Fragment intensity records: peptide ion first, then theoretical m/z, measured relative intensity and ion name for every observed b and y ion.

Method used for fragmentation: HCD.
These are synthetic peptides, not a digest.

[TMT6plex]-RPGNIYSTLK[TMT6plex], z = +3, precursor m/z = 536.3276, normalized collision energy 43
193.639 ... 4 [b1^2]
245.184 ... 4 [y2^2]
270.676 ... 9 [b3^2]
327.698 ... 60 [b4^2]
376.276 ... 100 [y1]
384.240 ... 22 [b5^2]
386.271 ... 22 [b1]
465.772 ... 29 [b6^2]
489.360 ... 69 [y2]
509.288 ... 13 [b7^2]
540.346 ... 4 [b3]
559.811 ... 13 [b8^2]
590.407 ... 33 [y3]
654.388 ... 20 [b4]
677.440 ... 82 [y4]
767.473 ... 13 [b5]
840.503 ... 31 [y5]
930.536 ... 7 [b6]
1118.616 ... 4 [b8]

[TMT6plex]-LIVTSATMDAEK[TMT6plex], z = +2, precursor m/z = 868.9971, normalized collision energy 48
343.254 ... 100 [b1]
376.276 ... 14 [y1]
456.338 ... 32 [b2]
505.318 ... 4 [y2]
555.407 ... 9 [b3]
576.355 ... 7 [y3]
656.454 ... 3 [b4]
691.382 ... 1 [y4]
743.486 ... 2 [b5]

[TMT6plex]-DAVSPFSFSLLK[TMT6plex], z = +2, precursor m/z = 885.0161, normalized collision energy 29
345.197 ... 33 [b1]
376.276 ... 68 [y1]
416.234 ... 38 [b2]
489.360 ... 29 [y2]
515.303 ... 95 [b3]
602.335 ... 100 [b4]
602.444 ... 9 [y3]
627.868 ... 2 [y9^2]
689.476 ... 23 [y4]
836.544 ... 16 [y5]
846.456 ... 17 [b6]
923.576 ... 21 [y6]
933.488 ... 12 [b7]
1070.645 ... 3 [y7]
1080.556 ... 10 [b8]
1167.698 ... 94 [y8]
1254.729 ... 82 [y9]
1280.672 ... 17 [b10]
1353.798 ... 19 [y10]
1393.756 ... 22 [b11]
1424.835 ... 20 [y11]

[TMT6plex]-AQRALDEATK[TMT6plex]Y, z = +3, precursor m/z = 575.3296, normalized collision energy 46
182.081 ... 6 [y1]
293.187 ... 29 [b3^2]
301.207 ... 56 [b1]
320.697 ... 6 [y3^2]
328.706 ... 9 [b4^2]
429.266 ... 56 [b2]
442.761 ... 100 [b6^2]
507.283 ... 29 [b7^2]
539.339 ... 45 [y2]
542.801 ... 8 [b8^2]
585.367 ... 12 [b3]
593.325 ... 6 [b9^2]
640.387 ... 60 [y3]
656.404 ... 12 [b4]
711.424 ... 24 [y4]
769.488 ... 7 [b5]
840.466 ... 25 [y5]
884.515 ... 60 [b6]
955.493 ... 14 [y6]
1013.558 ... 18 [b7]
1068.578 ... 7 [y7]
1084.595 ... 5 [b8]
1139.615 ... 7 [y8]
1185.642 ... 9 [b9]

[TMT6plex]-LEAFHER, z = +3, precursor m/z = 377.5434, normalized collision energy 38
175.119 ... 50 [y1]
221.114 ... 38 [y3^2]
294.648 ... 5 [y4^2]
304.162 ... 43 [y2]
343.254 ... 44 [b1]
441.220 ... 51 [y3]
472.297 ... 100 [b2]
543.334 ... 38 [b3]
588.289 ... 11 [y4]
659.326 ... 5 [y5]
690.402 ... 5 [b4]
788.369 ... 3 [y6]

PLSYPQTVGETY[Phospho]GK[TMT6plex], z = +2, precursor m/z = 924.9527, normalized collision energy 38
211.144 ... 70 [b2]
298.176 ... 100 [b3]
376.276 ... 63 [y1]
433.297 ... 44 [y2]
461.239 ... 19 [b4]
676.327 ... 29 [y3]
694.837 ... 15 [y10^2]
777.375 ... 40 [y4]
963.439 ... 98 [y6]
1062.507 ... 30 [y7]
1163.555 ... 33 [y8]
1388.666 ... 21 [y10]

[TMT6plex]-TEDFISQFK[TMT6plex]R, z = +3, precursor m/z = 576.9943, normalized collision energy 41
175.119 ... 27 [y1]
266.692 ... 1 [y2^2]
331.218 ... 8 [b1]
340.226 ... 2 [y3^2]
404.256 ... 3 [y4^2]
447.772 ... 5 [y5^2]
460.260 ... 12 [b2]
504.314 ... 4 [y6^2]
532.377 ... 1 [y2]
575.287 ... 100 [b3]
577.848 ... 32 [y7^2]
635.361 ... 7 [y8^2]
679.445 ... 3 [y3]
699.883 ... 5 [y9^2]
722.356 ... 47 [b4]
835.440 ... 12 [b5]
894.536 ... 13 [y5]
922.472 ... 5 [b6]
1007.620 ... 5 [y6]
1050.531 ... 4 [b7]
1154.688 ... 3 [y7]
1197.599 ... 2 [b8]
1269.715 ... 3 [y8]

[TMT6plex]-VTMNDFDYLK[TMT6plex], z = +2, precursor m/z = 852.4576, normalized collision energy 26
329.239 ... 57 [b1]
376.276 ... 45 [y1]
430.286 ... 18 [b2]
489.360 ... 14 [y2]
561.327 ... 18 [b3]
652.423 ... 100 [y3]
675.370 ... 9 [b4]
767.450 ... 10 [y4]
790.397 ... 66 [b5]
914.518 ... 60 [y5]
937.465 ... 9 [b6]
1029.545 ... 11 [y6]
1052.492 ... 83 [b7]
1143.588 ... 22 [y7]
1215.555 ... 16 [b8]
1274.629 ... 16 [y8]
1328.639 ... 23 [b9]
1375.677 ... 56 [y9]

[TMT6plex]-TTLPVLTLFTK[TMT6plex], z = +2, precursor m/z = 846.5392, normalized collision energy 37
331.218 ... 35 [b1]
376.276 ... 32 [y1]
432.266 ... 88 [b2]
477.323 ... 35 [y2]
545.350 ... 96 [b3]
574.368 ... 1 [y8^2]
624.392 ... 42 [y3]
642.402 ... 6 [b4]
737.476 ... 25 [y4]
741.471 ... 31 [b5]
838.524 ... 35 [y5]
854.555 ... 22 [b6]
951.608 ... 27 [y6]
955.603 ... 17 [b7]
1050.676 ... 15 [y7]
1068.687 ... 10 [b8]
1147.729 ... 100 [y8]
1215.755 ... 9 [b9]
1260.813 ... 10 [y9]
1316.803 ... 4 [b10]
1361.861 ... 11 [y10]